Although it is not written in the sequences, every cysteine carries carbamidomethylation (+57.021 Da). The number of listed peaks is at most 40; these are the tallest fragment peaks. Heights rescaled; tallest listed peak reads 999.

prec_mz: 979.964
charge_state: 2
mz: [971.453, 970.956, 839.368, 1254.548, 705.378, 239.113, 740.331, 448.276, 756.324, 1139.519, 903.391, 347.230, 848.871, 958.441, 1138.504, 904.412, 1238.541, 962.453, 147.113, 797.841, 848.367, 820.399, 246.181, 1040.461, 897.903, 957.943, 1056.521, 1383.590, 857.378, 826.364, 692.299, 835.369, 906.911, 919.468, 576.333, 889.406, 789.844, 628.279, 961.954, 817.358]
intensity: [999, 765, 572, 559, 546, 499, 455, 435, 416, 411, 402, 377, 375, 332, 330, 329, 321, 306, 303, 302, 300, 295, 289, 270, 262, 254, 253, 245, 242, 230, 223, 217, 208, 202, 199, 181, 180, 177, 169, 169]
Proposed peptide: no confident match

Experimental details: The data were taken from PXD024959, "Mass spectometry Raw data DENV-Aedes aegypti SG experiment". The study's record names Aedes aegypti and Dengue virus. Enzyme: trypsin.